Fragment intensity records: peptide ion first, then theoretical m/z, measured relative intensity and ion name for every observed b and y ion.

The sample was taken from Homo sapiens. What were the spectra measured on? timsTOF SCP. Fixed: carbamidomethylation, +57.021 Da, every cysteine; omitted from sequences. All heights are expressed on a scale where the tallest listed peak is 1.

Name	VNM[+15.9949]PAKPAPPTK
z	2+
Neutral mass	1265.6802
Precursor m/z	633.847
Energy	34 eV
m/z (Th)|Intensity|label
214.119|1.00|b2
361.154|0.65|b3
442.266|0.62|y4
529.244|0.57|b5
610.356|0.40|y6
906.541|0.64|y9

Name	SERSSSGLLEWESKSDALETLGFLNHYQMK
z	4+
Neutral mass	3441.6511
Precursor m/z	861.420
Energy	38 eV
m/z (Th)|Intensity|label
402.696|0.61|b8 2+
406.212|0.80|y3
467.234|0.89|y7 2+
523.759|1.00|b10 2+
569.275|0.88|y4
569.279|0.50|y9 2+
625.821|0.83|y10 2+
676.345|0.53|y11 2+
681.320|0.91|b12 2+
691.301|0.83|b7
706.334|0.83|y5
804.385|0.52|b8
820.377|0.89|y6
832.400|0.39|b15 2+
889.913|0.99|b16 2+
917.469|0.69|b9
925.432|0.74|b17 2+
933.461|0.20|y7
933.956|0.83|y16 2+
981.974|0.63|b18 2+
1041.520|0.75|y18 2+
1046.495|0.36|b19 2+
1046.511|0.83|b10
1080.530|0.29|y8
1097.019|0.53|b20 2+
1137.551|0.51|y9
1182.072|0.88|b22 2+

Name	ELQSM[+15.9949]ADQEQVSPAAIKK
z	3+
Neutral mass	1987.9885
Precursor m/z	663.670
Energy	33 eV
m/z (Th)|Intensity|label
243.134|0.70|b2
605.260|0.68|b5
627.419|0.50|y6
676.297|0.62|b6
714.451|0.56|y7
809.909|1.00|y15 2+
873.938|0.81|y16 2+
1048.425|0.68|b9

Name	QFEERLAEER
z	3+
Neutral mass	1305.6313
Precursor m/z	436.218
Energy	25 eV
m/z (Th)|Intensity|label
304.162|0.35|y2
387.217|0.89|y6 2+
433.204|0.65|y3
451.738|1.00|y7 2+
504.241|0.59|y4
516.259|0.77|y8 2+
589.794|0.94|y9 2+
617.325|0.77|y5